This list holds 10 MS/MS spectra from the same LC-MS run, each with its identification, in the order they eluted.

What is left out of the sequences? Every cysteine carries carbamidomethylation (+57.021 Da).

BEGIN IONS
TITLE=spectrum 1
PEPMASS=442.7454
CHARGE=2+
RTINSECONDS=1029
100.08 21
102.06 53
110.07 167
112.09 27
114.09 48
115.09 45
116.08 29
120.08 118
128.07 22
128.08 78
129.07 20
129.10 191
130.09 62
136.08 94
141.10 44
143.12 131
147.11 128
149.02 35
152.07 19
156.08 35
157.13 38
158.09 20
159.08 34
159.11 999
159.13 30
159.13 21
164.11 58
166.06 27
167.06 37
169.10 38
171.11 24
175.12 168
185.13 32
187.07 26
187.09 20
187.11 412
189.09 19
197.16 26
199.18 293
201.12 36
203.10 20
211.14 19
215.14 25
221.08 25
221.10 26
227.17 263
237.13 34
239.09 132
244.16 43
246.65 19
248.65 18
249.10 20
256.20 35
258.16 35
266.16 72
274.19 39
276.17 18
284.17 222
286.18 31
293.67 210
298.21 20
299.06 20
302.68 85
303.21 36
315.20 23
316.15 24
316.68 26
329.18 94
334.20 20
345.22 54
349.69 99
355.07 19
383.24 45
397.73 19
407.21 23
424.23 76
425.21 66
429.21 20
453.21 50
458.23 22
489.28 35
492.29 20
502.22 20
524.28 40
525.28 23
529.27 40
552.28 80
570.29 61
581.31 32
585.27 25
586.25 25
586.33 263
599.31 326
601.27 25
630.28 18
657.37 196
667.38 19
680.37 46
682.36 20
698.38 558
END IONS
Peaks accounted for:
* 147.11 = y1 +K
* 284.17 = y2 +H
* 383.24 = y3 +V
* 599.31 = y5 +SE
* 698.38 = y6 +V
* 349.69 = y6^2
* 187.11 = b2 +SV
* 286.18 = b3 +V
* 129.10 = y1-H2O
* 130.09 = y1-NH3
* 266.16 = y2-H2O
* 581.31 = y5-H2O
* 680.37 = y6-H2O
* 169.10 = b2-H2O
* 159.11 = a2
* 237.13 = internal VH
* 316.15 = internal VSE
* 453.21 = internal SEVH
* 102.06 = imm. E
* 110.07 = imm. H
Suggested sequence: SVVSEVHK, fairly high
Modified residues: none | Molecular formula: C38H65N11O13 | Matched intensity: 46% | Precursor neutral mass: 883.476 Da

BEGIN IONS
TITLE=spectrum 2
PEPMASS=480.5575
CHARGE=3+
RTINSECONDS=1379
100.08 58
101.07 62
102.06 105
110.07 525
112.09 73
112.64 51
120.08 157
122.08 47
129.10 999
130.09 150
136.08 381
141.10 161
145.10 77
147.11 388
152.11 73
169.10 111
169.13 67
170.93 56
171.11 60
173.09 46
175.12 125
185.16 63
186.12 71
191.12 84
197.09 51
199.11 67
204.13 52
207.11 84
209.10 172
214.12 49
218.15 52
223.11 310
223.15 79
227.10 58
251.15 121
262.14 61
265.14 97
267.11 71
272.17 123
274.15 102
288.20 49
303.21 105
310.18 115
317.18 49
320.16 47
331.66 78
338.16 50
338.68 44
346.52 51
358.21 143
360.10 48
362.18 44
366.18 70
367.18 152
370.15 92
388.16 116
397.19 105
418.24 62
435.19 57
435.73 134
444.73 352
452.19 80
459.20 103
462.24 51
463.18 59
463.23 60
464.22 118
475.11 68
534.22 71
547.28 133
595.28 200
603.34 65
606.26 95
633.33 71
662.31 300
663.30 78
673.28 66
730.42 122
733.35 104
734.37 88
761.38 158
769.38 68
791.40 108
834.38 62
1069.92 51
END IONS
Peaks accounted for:
* 147.11 = y1 +K
* 303.21 = y2 +R
* 152.11 = y2^2
* 418.24 = y3 +D
* 547.28 = y4 +E
* 274.15 = y4^2
* 662.31 = y5 +D
* 331.66 = y5^2
* 733.35 = y6 +A
* 367.18 = y6^2
* 834.38 = y7 +T
* 595.28 = y10^2 +HAF
* 397.19 = y10^3
* 388.16 = b3 +SYH
* 459.20 = b4 +A
* 606.26 = b5 +F
* 129.10 = y1-H2O
* 130.09 = y1-NH3
* 265.14 = y4-H2O^2
* 370.15 = b3-H2O
* 223.11 = a2
* 435.19 = internal FTAD
* 102.06 = imm. E
* 110.07 = imm. H
* 112.09 = imm. R-NH3
* 120.08 = imm. F
* 136.08 = imm. Y
Suggested sequence: SYHAFTADEDRK, high
Modified residues: none | Molecular formula: C62H90N18O22 | Matched intensity: 52% | Precursor neutral mass: 1438.651 Da

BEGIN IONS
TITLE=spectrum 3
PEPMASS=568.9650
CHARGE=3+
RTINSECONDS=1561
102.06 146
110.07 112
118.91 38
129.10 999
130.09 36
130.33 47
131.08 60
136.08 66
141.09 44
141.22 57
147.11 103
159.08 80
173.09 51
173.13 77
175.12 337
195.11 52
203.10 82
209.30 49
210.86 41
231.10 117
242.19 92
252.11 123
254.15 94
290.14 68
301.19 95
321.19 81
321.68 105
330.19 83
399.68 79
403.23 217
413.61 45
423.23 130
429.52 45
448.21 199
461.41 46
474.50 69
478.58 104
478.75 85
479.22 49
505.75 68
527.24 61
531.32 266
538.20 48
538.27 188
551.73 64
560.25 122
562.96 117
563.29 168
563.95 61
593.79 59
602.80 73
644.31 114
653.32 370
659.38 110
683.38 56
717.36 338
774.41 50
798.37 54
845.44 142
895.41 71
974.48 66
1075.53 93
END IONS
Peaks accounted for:
* 175.12 = y1 +R
* 290.14 = y2 +D
* 403.23 = y3 +I
* 531.32 = y4 +K
* 659.38 = y5 +Q
* 330.19 = y5^2
* 845.44 = y7 +GE
* 423.23 = y7^2
* 974.48 = y8 +E
* 1075.53 = y9 +T
* 538.27 = y9^2
* 602.80 = y10^2 +E
* 653.32 = y11^2 +T
* 717.36 = y12^2 +K
* 478.58 = y12^3
* 159.08 = b2 +AS
* 321.19 = y5-H2O^2
* 321.68 = y5-NH3^2
* 478.75 = y8-H2O^2
* 593.79 = y10-H2O^2
* 644.31 = y11-H2O^2
* 254.15 = b3-H2O
* 131.08 = a2
* 562.96 = p-H2O^3
* 563.29 = p-NH3^3
* 203.10 = internal TE-CO
* 231.10 = internal TE
* 242.19 = internal IK
* 102.06 = imm. E
Suggested sequence: ASIKTETEGEQKIDR, high
Modified residues: none | Molecular formula: C70H121N21O28 | Matched intensity: 56% | Precursor neutral mass: 1703.873 Da

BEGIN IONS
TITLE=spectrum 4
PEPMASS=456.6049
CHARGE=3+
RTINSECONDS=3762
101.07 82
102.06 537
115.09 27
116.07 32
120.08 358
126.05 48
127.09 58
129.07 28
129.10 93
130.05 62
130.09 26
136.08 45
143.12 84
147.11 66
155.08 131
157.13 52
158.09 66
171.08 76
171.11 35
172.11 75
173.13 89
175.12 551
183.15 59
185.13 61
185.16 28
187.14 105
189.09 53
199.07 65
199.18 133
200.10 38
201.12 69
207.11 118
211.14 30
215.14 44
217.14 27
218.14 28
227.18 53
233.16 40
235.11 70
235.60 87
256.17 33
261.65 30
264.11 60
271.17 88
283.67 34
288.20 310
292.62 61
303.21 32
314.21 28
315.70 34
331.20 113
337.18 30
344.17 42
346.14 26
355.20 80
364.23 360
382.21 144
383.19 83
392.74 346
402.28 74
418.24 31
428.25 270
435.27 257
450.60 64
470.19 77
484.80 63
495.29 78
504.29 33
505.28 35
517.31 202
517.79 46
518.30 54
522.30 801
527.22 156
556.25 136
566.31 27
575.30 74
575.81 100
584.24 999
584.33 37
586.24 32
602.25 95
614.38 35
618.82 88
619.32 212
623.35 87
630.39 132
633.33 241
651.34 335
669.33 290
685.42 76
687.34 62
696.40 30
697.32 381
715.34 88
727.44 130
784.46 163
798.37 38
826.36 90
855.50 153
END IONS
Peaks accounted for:
* 175.12 = y1 +R
* 303.21 = y2 +K
* 402.28 = y3 +V
* 517.31 = y4 +D
* 630.39 = y5 +L
* 315.70 = y5^2
* 727.44 = y6 +P
* 364.23 = y6^2
* 784.46 = y7 +G
* 392.74 = y7^2
* 855.50 = y8 +A
* 428.25 = y8^2
* 484.80 = y9^2 +I
* 200.10 = b2 +QA
* 584.33 = b6
* 158.09 = y1-NH3
* 382.21 = b4-H2O
* 383.19 = b4-NH3
* 495.29 = b5-H2O
* 623.35 = b7-H2O
* 101.07 = a1
* 172.11 = a2
* 450.60 = p-H2O^3
* 314.21 = internal SLI
Suggested sequence: QASLIAGPLDVKR, high
Modified residues: none | Molecular formula: C60H106N18O18 | Matched intensity: 27% | Precursor neutral mass: 1366.793 Da
Apparently also in the isolation window: ESDRGGLESFIR (3+, m/z 455.90): y2 288.20, y3 435.27, y4 522.30, b6 602.25, y5 651.34, b7 715.34

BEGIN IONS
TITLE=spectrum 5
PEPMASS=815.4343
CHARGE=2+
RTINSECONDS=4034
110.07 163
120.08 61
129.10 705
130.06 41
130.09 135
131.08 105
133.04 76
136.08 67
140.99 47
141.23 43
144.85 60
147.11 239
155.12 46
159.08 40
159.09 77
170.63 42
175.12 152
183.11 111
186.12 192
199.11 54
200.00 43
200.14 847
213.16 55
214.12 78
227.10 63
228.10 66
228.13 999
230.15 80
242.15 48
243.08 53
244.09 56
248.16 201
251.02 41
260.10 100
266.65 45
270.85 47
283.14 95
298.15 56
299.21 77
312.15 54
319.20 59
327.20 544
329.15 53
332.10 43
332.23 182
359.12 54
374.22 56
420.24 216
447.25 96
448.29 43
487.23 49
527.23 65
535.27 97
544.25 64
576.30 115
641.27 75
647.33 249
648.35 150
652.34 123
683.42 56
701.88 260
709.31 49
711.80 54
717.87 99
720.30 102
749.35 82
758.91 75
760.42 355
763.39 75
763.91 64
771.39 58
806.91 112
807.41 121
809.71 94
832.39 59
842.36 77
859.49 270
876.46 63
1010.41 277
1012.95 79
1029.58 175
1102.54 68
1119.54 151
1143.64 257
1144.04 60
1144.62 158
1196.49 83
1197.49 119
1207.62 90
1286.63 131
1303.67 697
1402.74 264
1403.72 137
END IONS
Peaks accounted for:
* 147.11 = y1 +K
* 332.23 = y3 +GK
* 447.25 = y4 +D
* 576.30 = y5 +E
* 647.33 = y6 +A
* 760.42 = y7 +L
* 859.49 = y8 +V
* 1029.58 = y10 +GL
* 1143.64 = y11 +N
* 1303.67 = y12 +C
* 652.34 = y12^2
* 1402.74 = y13 +V
* 701.88 = y13^2
* 228.13 = b2 +NL
* 327.20 = b3 +V
* 487.23 = b4 +C
* 771.39 = b7 +NGL
* 129.10 = y1-H2O
* 130.09 = y1-NH3
* 1286.63 = y12-NH3
* 641.27 = b6-NH3
* 200.14 = a2
* 299.21 = a3
* 806.91 = p-NH3^2
* 186.12 = internal GK
* 213.16 = internal LV
* 260.10 = internal VC
* 332.10 = internal CNG
* 133.04 = imm. C(cam)
* 807.41 = p-NH3^2 13C
Suggested sequence: NLVCNGLVLAEDGKK, high
Modified residues: only the fixed ones | Molecular formula: C69H120N20O23S | Matched intensity: 60% | Precursor neutral mass: 1628.854 Da

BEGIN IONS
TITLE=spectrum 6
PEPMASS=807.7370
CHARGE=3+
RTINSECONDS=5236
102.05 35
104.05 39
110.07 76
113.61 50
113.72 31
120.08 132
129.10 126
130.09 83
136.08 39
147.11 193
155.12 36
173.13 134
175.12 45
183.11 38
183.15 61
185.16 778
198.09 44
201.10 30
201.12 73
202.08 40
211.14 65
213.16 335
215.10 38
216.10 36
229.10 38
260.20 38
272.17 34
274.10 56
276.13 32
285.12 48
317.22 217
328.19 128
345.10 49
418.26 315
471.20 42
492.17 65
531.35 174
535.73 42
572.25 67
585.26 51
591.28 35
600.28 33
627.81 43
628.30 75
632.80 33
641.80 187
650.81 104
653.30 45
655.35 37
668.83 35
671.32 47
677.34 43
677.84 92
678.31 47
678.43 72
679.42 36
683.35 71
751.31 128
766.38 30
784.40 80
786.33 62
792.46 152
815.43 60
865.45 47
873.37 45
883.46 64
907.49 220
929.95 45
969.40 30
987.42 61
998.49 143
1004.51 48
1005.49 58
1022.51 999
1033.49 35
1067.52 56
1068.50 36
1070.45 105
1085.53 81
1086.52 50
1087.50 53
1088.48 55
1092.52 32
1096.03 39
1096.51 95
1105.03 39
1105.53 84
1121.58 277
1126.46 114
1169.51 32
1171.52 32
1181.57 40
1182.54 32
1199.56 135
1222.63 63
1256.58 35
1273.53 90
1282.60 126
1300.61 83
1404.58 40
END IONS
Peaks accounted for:
* 147.11 = y1 +K
* 260.20 = y2 +L
* 317.22 = y3 +G
* 418.26 = y4 +T
* 531.35 = y5 +L
* 792.46 = y7 +NF
* 907.49 = y8 +D
* 1022.51 = y9 +D
* 1121.58 = y10 +V
* 1222.63 = y11 +T
* 1105.03 = y20^2
* 213.16 = b2 +LV
* 328.19 = b3 +D
* 683.35 = b6 +FAH
* 784.40 = b7 +T
* 883.46 = b8 +V
* 998.49 = b9 +D
* 1085.53 = b10 +S
* 1199.56 = b11 +N
* 600.28 = b11^2
* 1300.61 = b12 +T
* 650.81 = b12^2
* 129.10 = y1-H2O
* 130.09 = y1-NH3
* 201.12 = y4-NH3^2
* 1004.51 = y9-H2O
* 1005.49 = y9-NH3
* 1096.51 = y20-NH3^2
* 766.38 = b7-H2O
* 865.45 = b8-H2O
* 1182.54 = b11-NH3
* 591.28 = b11-H2O^2
* 1282.60 = b12-H2O
* 641.80 = b12-H2O^2
* 185.16 = a2
* 198.09 = internal NT-H2O
* 202.08 = internal SN
* 215.10 = internal VD
* 216.10 = internal NT
* 345.10 = internal DDN
* 471.20 = internal DFAH
* 492.17 = internal DDNF
* 110.07 = imm. H
* 120.08 = imm. F
* 1105.53 = y20^2 13C
Suggested sequence: LVDFAHTVDSNTVDDNFLTGLK, high
Modified residues: none | Molecular formula: C107H165N27O37 | Matched intensity: 69% | Precursor neutral mass: 2420.189 Da

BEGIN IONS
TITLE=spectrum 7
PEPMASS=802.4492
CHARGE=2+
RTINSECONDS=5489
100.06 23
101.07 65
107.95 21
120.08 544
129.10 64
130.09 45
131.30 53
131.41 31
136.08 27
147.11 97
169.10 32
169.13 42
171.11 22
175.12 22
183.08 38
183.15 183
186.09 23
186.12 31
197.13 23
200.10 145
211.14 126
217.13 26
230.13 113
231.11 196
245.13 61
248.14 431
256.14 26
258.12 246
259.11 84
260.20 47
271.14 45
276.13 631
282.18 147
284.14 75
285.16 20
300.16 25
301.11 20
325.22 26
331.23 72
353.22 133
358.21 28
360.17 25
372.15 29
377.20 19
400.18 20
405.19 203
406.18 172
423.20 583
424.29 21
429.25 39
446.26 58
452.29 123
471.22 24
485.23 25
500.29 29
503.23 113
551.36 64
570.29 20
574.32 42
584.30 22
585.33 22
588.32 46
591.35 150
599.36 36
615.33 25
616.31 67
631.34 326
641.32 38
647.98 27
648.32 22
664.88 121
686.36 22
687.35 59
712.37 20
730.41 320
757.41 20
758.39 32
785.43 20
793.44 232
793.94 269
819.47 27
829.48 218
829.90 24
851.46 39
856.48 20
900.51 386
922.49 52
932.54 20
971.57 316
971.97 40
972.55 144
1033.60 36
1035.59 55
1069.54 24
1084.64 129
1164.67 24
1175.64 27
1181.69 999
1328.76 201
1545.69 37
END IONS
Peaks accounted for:
* 147.11 = y1 +K
* 260.20 = y2 +I
* 331.23 = y3 +A
* 446.26 = y4 +D
* 574.32 = y5 +Q
* 631.34 = y6 +G
* 730.41 = y7 +V
* 829.48 = y8 +V
* 900.51 = y9 +A
* 1084.64 = y11 +LA
* 1181.69 = y12 +P
* 591.35 = y12^2
* 1328.76 = y13 +F
* 664.88 = y13^2
* 276.13 = b2 +QF
* 423.20 = b3 +F
* 129.10 = y1-H2O
* 130.09 = y1-NH3
* 1164.67 = y12-NH3
* 258.12 = b2-H2O
* 259.11 = b2-NH3
* 405.19 = b3-H2O
* 406.18 = b3-NH3
* 503.23 = b4-NH3
* 615.33 = b5-H2O
* 616.31 = b5-NH3
* 686.36 = b6-H2O
* 687.35 = b6-NH3
* 757.41 = b7-H2O
* 758.39 = b7-NH3
* 856.48 = b8-H2O
* 101.07 = a1
* 248.14 = a2
* 793.44 = p-H2O^2
* 171.11 = internal AV
* 183.15 = internal PL-CO
* 186.09 = internal GQ
* 211.14 = internal PL
* 217.13 = internal FP-CO
* 245.13 = internal FP
* 282.18 = internal PLA
* 285.16 = internal VGQ
* 300.16 = internal DAI
* 301.11 = internal GQD
* 353.22 = internal PLAA
* 358.21 = internal FPL
* 372.15 = internal GQDA
* 400.18 = internal VGQD
* 429.25 = internal FPLA
* 452.29 = internal PLAAV
* 551.36 = internal PLAAVV
* 120.08 = imm. F
* 793.94 = p-H2O^2 13C
Suggested sequence: QFFPLAAVVGQDAIK, high
Modified residues: none | Molecular formula: C76H118N18O20 | Matched intensity: 79% | Precursor neutral mass: 1602.884 Da

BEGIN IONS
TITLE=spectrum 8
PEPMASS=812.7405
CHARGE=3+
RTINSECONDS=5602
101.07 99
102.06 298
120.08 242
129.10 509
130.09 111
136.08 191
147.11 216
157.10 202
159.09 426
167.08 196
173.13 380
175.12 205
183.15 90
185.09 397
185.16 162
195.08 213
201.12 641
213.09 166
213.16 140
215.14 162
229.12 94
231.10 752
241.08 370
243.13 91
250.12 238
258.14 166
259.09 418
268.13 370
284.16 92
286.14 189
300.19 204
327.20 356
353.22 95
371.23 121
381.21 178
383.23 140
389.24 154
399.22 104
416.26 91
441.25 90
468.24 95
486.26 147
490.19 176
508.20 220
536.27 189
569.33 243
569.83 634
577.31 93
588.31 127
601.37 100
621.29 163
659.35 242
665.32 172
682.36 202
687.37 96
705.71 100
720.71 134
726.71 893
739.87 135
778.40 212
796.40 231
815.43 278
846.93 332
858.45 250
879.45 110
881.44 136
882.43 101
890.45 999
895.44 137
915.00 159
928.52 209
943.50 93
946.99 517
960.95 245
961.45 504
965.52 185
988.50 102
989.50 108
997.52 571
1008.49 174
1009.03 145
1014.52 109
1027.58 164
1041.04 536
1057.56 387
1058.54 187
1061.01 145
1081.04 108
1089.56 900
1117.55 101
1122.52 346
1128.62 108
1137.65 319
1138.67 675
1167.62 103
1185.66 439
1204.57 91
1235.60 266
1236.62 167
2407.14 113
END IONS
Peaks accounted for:
* 147.11 = y1 +K
* 389.24 = y3 +LE
* 536.27 = y4 +M(+15.99)
* 665.32 = y5 +E
* 778.40 = y6 +L
* 879.45 = y7 +T
* 1008.49 = y8 +E
* 1122.52 = y9 +N
* 1235.60 = y10 +L
* 682.36 = y11^2 +K
* 739.87 = y12^2 +D
* 796.40 = y13^2 +L
* 846.93 = y14^2 +T
* 890.45 = y15^2 +S
* 946.99 = y16^2 +L
* 997.52 = y17^2 +T
* 1041.04 = y18^2 +S
* 1089.56 = y19^2 +P
* 726.71 = y19^3
* 259.09 = b2 +EE
* 1081.04 = b19^2
* 129.10 = y1-H2O
* 130.09 = y1-NH3
* 258.14 = y2-H2O
* 371.23 = y3-H2O
* 1058.54 = y9-CH4SO
* 858.45 = y15-CH4SO^2
* 881.44 = y15-H2O^2
* 915.00 = y16-CH4SO^2
* 965.52 = y17-CH4SO^2
* 988.50 = y17-H2O^2
* 1009.03 = y18-CH4SO^2
* 1057.56 = y19-CH4SO^2
* 241.08 = b2-H2O
* 102.06 = a1
* 231.10 = a2
* 268.13 = internal PST-H2O
* 286.14 = internal PST
* 399.22 = internal PSTL
Suggested sequence: EEPSTLSTLDKLNETLEM(+15.99)LEK, high
Modified residues: oxidation on M18 | Molecular formula: C103H174N24O41S | Matched intensity: 50% | Precursor neutral mass: 2435.200 Da

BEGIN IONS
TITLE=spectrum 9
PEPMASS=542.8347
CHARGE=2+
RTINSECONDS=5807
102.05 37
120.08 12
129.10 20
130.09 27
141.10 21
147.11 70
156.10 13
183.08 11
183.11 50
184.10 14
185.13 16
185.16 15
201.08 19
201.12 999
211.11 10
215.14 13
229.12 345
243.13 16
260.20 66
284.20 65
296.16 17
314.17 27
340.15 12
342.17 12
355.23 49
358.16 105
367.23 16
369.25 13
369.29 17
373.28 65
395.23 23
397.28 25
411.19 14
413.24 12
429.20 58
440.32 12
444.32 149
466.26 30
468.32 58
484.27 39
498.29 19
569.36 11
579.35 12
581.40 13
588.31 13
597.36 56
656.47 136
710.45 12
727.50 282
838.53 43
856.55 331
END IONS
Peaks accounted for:
* 147.11 = y1 +K
* 260.20 = y2 +I
* 373.28 = y3 +L
* 444.32 = y4 +A
* 656.47 = y6 +LV
* 727.50 = y7 +A
* 856.55 = y8 +E
* 229.12 = b2 +DL
* 358.16 = b3 +E
* 429.20 = b4 +A
* 129.10 = y1-H2O
* 130.09 = y1-NH3
* 838.53 = y8-H2O
* 211.11 = b2-H2O
* 340.15 = b3-H2O
* 411.19 = b4-H2O
* 201.12 = a2
* 183.08 = internal EA-H2O
* 185.13 = internal AL
* 201.08 = internal EA
* 215.14 = internal LE-CO
* 243.13 = internal LE
* 284.20 = internal ALV
* 296.16 = internal LEA-H2O
* 314.17 = internal LEA
* 355.23 = internal ALVA
* 397.28 = internal LVAL
* 413.24 = internal EALV
* 102.05 = imm. E
Suggested sequence: DLEALVALIK, high
Modified residues: none | Molecular formula: C50H89N11O15 | Matched intensity: 86% | Precursor neutral mass: 1083.655 Da

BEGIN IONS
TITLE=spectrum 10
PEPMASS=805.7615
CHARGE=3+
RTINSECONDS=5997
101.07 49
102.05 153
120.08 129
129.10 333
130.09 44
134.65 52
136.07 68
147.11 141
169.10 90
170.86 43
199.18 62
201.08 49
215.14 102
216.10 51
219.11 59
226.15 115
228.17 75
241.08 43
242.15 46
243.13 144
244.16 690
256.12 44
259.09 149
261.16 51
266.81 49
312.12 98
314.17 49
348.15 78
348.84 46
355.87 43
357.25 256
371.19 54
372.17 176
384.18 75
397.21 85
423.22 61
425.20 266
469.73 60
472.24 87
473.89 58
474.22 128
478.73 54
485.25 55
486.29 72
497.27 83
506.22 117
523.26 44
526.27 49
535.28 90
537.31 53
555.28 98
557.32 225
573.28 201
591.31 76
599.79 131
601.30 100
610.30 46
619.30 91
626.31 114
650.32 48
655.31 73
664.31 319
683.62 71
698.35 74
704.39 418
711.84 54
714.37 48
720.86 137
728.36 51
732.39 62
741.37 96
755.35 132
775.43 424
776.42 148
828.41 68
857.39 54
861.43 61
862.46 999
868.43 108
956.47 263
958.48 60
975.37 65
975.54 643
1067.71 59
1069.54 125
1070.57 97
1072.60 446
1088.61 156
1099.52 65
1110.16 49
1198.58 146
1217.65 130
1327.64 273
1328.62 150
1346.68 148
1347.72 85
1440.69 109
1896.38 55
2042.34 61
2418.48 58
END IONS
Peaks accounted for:
* 147.11 = y1 +K
* 244.16 = y2 +P
* 357.25 = y3 +L
* 486.29 = y4 +E
* 557.32 = y5 +A
* 704.39 = y6 +F
* 775.43 = y7 +A
* 862.46 = y8 +S
* 975.54 = y9 +L
* 1088.61 = y10 +I
* 1217.65 = y11 +E
* 228.17 = b2 +VK
* 472.24 = b4 +ED
* 573.28 = b5 +T
* 741.37 = b7 +PA
* 371.19 = b7^2
* 828.41 = b8 +S
* 956.47 = b9 +Q
* 478.73 = b9^2
* 1069.54 = b10 +I
* 535.28 = b10^2
* 1198.58 = b11 +E
* 599.79 = b11^2
* 1327.64 = b12 +E
* 664.31 = b12^2
* 1440.69 = b13 +I
* 720.86 = b13^2
* 129.10 = y1-H2O
* 130.09 = y1-NH3
* 226.15 = y2-H2O
* 423.22 = y8-NH3^2
* 555.28 = b5-H2O
* 469.73 = b9-H2O^2
* 526.27 = b10-H2O^2
* 655.31 = b12-H2O^2
* 711.84 = b13-H2O^2
* 169.10 = internal PA
* 201.08 = internal AE
* 215.14 = internal IE-CO
* 216.10 = internal SQ
* 219.11 = internal AF
* 241.08 = internal EE-H2O
* 242.15 = internal QI
* 243.13 = internal IE
* 256.12 = internal PAS
* 259.09 = internal EE
* 314.17 = internal AEL
* 348.15 = internal FAE
* 372.17 = internal IEE
* 384.18 = internal PASQ
* 474.22 = internal KEDT
* 497.27 = internal PASQI
* 626.31 = internal PASQIE
* 101.07 = imm. Q
* 102.05 = imm. E
* 120.08 = imm. F
Suggested sequence: VKEDTPASQIEEILSAFAELPK, high
Modified residues: none | Molecular formula: C108H175N25O37 | Matched intensity: 71% | Precursor neutral mass: 2414.263 Da

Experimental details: Sample organism: Marchantia polymorpha. Sample conditions: run type: fraction series; material: thallus with rhizoids; pooled conditions: Tak-1, Tak-2, Mpfer-1, Mpmri-1; extract: strong cation exchange fractionation; fraction: SCX fraction 8. Protein cleavage by trypsin. Precursors were fragmented using HCD; instrument: Q Exactive Plus.